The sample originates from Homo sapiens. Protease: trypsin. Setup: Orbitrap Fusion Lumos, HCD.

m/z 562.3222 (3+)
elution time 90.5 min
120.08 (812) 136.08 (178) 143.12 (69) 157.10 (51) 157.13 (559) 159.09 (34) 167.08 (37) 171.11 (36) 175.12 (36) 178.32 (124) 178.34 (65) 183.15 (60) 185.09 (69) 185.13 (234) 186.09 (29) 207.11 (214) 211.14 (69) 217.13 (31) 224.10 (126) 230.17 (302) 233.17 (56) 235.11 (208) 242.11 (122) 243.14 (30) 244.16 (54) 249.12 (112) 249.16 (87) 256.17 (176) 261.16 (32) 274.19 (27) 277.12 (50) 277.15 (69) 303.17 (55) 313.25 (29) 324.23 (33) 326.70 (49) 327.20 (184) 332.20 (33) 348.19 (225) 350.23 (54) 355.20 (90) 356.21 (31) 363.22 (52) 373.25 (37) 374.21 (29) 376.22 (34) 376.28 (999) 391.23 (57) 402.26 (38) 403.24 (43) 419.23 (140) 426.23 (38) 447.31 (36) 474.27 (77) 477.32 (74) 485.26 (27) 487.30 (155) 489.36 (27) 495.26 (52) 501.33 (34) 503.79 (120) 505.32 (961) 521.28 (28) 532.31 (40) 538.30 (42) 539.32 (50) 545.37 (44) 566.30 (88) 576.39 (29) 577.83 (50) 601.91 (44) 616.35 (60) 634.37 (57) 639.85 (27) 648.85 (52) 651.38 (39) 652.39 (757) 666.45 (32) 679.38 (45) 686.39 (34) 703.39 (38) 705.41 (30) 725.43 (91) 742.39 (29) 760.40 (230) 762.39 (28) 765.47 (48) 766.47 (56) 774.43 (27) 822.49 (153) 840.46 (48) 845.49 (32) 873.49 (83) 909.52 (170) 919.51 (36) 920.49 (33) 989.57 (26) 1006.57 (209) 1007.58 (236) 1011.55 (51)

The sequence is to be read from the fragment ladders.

The precursor at m/z 562.3222, charge 3+, has a neutral mass of 1683.945 Da.

y ladder from the C-terminus, baseline water + proton = 19.018:
y1 376.28: +357.26 = K(+229.16)
y2 505.32: +129.04 = E
y3 652.39: +147.07 = F
y4 765.47: +113.08 = L/I
y5 822.49: +57.02 = G
y6 909.52: +87.03 = S
y7 1006.57: +97.05 = P
The gap from the last y ion to the whole peptide (MH+) is 678.38, which corresponds to a stretch that the mass alone does not identify

The b series is read from the N-terminus and starts from a proton (1.007):
b2 185.13: +184.12 = a gap that could be A + L/I
b3 256.17: +71.04 = A
b4 419.23: +163.06 = Y
b5 532.31: +113.08 = L/I
b6 679.38: +147.07 = F
b ion 920.49: +241.11 = a stretch that the mass alone does not identify

The steps fix {184.12}AYLFPSGLFEK[TMT6plex], where a mass stands for residues that they leave open. I and L are not distinguished.

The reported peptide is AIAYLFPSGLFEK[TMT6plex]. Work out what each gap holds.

The gap of 184.12 is AI, calculated 184.121.
The peptide's calculated mass is 1683.944 Da.

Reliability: 0.99
Assigned peaks: 376.28 (y1+) | 505.32 (y2+) | 652.39 (y3+) | 326.70 (y3++) | 765.47 (y4+) | 822.49 (y5+) | 909.52 (y6+) | 1006.57 (y7+) | 503.79 (y7++) | 185.13 (b2+) | 256.17 (b3+) | 419.23 (b4+) | 532.31 (b5+) | 679.38 (b6+) | 920.49 (b9+) | 487.30 (y2-H2O+) | 244.16 (y2-H2O++) | 403.24 (y5-NH3++) | 157.13 (a2+) | 391.23 (a4+) | 651.38 (a6+) | 143.12 (internal GL-CO) | 157.10 (internal PS-CO) | 167.08 (internal PS-H2O) | 171.11 (internal GL) | 185.09 (internal PS) | 207.11 (internal AY-CO) | 224.10 (internal PSG-H2O) | 233.17 (internal LF-CO) | 235.11 (internal AY) | 242.11 (internal PSG) | 249.12 (internal FE-CO) | 249.16 (internal YL-CO) | 261.16 (internal LF) | 277.12 (internal FE) | 277.15 (internal YL) | 348.19 (internal IAY) | 355.20 (internal PSGL) | 120.08 (F immonium) | 136.08 (Y immonium) | 230.17 (cleaved tag) | 1007.58 (y7+ iso1)